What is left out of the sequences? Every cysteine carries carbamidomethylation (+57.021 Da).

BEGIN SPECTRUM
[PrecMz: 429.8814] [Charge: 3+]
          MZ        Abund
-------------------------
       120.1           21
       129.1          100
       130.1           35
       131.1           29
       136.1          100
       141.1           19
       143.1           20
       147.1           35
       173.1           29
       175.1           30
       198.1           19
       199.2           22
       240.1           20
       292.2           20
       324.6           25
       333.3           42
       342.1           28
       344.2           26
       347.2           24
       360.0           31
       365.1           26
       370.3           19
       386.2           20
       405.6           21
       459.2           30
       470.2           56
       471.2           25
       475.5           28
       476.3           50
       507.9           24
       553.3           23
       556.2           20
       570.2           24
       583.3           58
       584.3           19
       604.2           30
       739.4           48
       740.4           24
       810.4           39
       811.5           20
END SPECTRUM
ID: ICGM[Oxidation]AGVLHSAR, probability 99%
Monoisotopic mass: 1286.6224 Da
Precursor error: +0.0 ppm
Share of listed intensity explained: 37%
Bonds covered: 8 of 11
Residues whose order the peaks leave open: I1-C2, G3-M4, S10-A11
Peak identities: 175.1 is y1; 292.2 is y5^2; 333.3 is y3; 342.1 is y6^2; 344.2 is b7-H2O^2; 370.3 is y7^2; 405.6 is y8^2; 470.2 is y4; 507.9 is y10^2; 583.3 is y5; 584.3 is y5 iso1; 739.4 is y7; 740.4 is y7 iso1; 810.4 is y8; 811.5 is y8 iso1

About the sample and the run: Source organism: Plasmodium berghei anka. Sample details: strain: ANKA. The fragment scans are low resolution (about ±0.5 m/z).